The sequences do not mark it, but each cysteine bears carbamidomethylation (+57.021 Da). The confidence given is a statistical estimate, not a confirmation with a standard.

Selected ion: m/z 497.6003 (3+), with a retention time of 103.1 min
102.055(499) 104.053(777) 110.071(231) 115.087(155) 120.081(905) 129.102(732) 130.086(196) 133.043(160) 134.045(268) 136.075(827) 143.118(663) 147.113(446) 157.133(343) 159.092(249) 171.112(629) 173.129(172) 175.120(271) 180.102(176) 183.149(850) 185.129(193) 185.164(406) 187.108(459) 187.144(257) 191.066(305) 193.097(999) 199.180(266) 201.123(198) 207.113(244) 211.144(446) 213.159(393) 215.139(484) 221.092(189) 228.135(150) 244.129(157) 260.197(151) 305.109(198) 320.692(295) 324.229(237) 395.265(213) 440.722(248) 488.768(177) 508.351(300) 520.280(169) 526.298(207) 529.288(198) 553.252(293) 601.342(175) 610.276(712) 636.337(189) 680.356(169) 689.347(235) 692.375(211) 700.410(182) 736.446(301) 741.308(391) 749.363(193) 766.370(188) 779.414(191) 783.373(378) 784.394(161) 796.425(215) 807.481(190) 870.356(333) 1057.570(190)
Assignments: 175.120 = y1+, 553.252 = y4+, 610.276 = y5+, 741.308 = y6+, 870.356 = y7+, 689.347 = y12++, 185.129 = b2+, 395.265 = b4+, 508.351 = b5+, 680.356 = y12-H2O++, 157.133 = a2+, 324.229 = int(PLI), 102.055 = imm(E), 104.053 = imm(M), 120.081 = imm(F), 133.043 = imm(C(cam))
Candidates, best first:
  IAPLIIEMGCFAR	99%
PTMs: only the fixed ones
Molecular formula: C67H111N17O17S2
Monoisotopic mass: 1489.7785 Da
Intensity explained: 29%
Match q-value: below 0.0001
Residues whose order the peaks leave open: P3-L4, C10-A12

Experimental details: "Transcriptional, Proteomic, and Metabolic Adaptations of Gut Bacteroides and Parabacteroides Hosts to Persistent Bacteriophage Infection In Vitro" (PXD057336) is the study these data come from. Proteolytic enzyme: trypsin. Precursors were fragmented using HCD; instrument: Orbitrap Exploris 480.